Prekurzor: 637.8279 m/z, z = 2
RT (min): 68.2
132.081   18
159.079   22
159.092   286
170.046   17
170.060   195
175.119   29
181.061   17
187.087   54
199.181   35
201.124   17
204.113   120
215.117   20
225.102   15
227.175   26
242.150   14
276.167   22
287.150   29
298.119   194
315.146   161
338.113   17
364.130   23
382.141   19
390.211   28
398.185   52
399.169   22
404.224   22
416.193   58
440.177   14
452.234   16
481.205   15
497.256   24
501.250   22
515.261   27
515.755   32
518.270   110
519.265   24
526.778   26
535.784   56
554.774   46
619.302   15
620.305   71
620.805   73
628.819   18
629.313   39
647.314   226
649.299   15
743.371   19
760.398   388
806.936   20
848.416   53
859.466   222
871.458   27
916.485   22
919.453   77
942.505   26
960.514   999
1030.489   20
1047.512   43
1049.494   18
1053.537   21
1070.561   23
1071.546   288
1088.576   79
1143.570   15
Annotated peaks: 175.119 y1 +R; 276.167 y2 +T; 390.211 y3 +N; 518.270 y4 +Q; 647.314 y5 +E; 760.398 y6 +I; 859.466 y7 +V; 960.514 y8 +T; 1088.576 y9 +Q; 315.146 b2 +WQ; 416.193 b3 +T; 515.261 b4 +V; 743.371 y6-NH3; 942.505 y8-H2O; 1070.561 y9-H2O; 1071.546 y9-NH3; 535.784 y9-H2O++; 298.119 b2-NH3; 398.185 b3-H2O; 399.169 b3-NH3; 497.256 b4-H2O; 287.150 a2; 628.819 precursor-H2O++; 629.313 precursor-NH3++; 201.124 TV internal; 159.092 W immonium
Proposed peptides:
#1 WQTVIEQNTR | confident, 99%
Modifications: none
Theoretical neutral mass: 1273.6415 Da
Error: -0.2 ppm
Cleavages seen: 9 of 9
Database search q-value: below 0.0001
Neutral mass: 1273.641 Da

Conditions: Sample organism: Caenorhabditis elegans. Sample conditions: material: whole body; genotype: wild type; treatment: Escherichia coli OP50 (control); time: 12 h post L4 (young adult); medium: peptone-free medium plates. The protease used was trypsin. Which instrument and fragmentation? Orbitrap Fusion Lumos and HCD.